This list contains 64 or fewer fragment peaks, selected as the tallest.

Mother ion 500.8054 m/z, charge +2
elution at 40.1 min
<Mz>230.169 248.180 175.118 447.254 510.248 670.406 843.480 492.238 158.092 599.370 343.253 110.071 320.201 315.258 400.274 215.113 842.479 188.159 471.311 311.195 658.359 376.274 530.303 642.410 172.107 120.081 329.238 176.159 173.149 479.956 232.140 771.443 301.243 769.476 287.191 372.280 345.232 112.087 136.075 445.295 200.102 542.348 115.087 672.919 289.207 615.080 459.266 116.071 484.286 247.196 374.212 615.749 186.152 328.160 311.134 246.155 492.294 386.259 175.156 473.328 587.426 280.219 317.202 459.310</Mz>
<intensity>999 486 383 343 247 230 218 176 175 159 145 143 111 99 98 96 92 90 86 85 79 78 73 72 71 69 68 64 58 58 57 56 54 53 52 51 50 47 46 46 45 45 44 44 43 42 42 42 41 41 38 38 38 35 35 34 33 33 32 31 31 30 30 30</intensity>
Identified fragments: 175.118 is y1 +R, 232.140 is y2 +G, 459.266 is y5 +GAV, 530.303 is y6 +A, 658.359 is y7 +Q, 343.253 is b1 +(+229.16)-L, 471.311 is b2 +Q, 542.348 is b3 +A, 599.370 is b4 +G, 670.406 is b5 +A, 769.476 is b6 +V, 158.092 is y1-NH3, 215.113 is y2-NH3, 315.258 is a1, 642.410 is a5, 492.294 is parent-NH3++, 200.102 is internal-AGA, 328.160 is internal-QAGA, 112.087 is immonium R-NH3, 230.169 is intact tag
Leading candidate: (+229.16)-LQAGAVGR
Match probability: 0.99
Mods: a TMT 6/10/11-plex tag on the N-terminus
Monoisotopic mass: 999.6028 Da
Intensity explained: 45%
Backbone bonds with an ion: 7 of 7
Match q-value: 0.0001
From protein: Family with sequence similarity 55, member C (Nxpe3, B9EKK6)
Organism: Mus musculus
Order not shown by the fragments: none

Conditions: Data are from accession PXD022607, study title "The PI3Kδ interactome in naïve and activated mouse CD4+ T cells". Biological source: Mus musculus. Experimental condition: material: CD4+ T cell blasts; extract: streptavidin affinity purification; mixed: p110δ-AviTag vs control pull-down, unstimulated vs TCR-stimulated. Cleavage enzyme: trypsin. Mass spectrometer: Q Exactive Plus. Fragmentation method: HCD.